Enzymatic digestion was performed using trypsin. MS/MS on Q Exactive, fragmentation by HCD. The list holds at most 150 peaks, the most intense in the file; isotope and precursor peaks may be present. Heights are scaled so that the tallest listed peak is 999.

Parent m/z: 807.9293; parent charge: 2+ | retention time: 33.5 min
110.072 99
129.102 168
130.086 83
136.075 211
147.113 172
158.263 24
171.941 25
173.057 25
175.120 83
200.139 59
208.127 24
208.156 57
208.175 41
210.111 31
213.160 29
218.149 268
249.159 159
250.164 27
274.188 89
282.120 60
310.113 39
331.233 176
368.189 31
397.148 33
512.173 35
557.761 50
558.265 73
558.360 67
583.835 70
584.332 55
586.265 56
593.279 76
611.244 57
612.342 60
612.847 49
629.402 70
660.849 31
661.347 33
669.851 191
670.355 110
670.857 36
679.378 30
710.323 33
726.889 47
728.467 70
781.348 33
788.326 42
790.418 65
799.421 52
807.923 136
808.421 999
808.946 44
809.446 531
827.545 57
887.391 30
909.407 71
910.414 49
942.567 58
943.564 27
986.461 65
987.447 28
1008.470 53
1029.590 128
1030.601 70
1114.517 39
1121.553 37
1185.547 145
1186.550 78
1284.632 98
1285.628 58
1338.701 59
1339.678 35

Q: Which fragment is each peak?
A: 218.149 -> y2, 136.075 -> imm(Y), 669.851 -> y14++, 331.233 -> y3, 147.113 -> y1, 129.102 -> y1-H2O, 249.159 -> a2, 1185.547 -> b12, 807.923 -> parent++, 1029.590 -> y11, 670.355 -> y14++ 13C, 110.072 -> imm(H), 1284.632 -> b13, 130.086 -> y1-NH3, 1186.550 -> b12 13C, 593.279 -> b12++, 558.265 -> a5, 728.467 -> y8, 583.835 -> y12++, 1030.601 -> y11 13C, 629.402 -> y7, 558.360 -> y6, 986.461 -> b9, 282.120 -> int(GHS), 612.342 -> y13++, 200.139 -> y2-H2O, 1338.701 -> y14, 1285.628 -> b13 13C, 942.567 -> y10, 827.545 -> y9, 586.265 -> b5, 584.332 -> y12++ 13C, 799.421 -> parent-NH3++, 557.761 -> b11++, 612.847 -> y13++ 13C, 788.326 -> b7, 310.113 -> int(N[+0.9840]GH), 1114.517 -> b11, 670.857 -> y14++ 13C2, 661.347 -> y14-NH3++, 397.148 -> int(N[+0.9840]GHS), 660.849 -> y14-H2O++, 887.391 -> b8, 213.160 -> int(VI), 943.564 -> y10 13C, 250.164 -> a2 13C, 173.057 -> int(N[+0.9840]G)

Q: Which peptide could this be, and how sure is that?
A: YLN[+0.9840]GHSDVVAGAVIAK
Confidence: 0.99

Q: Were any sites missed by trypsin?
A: None were missed.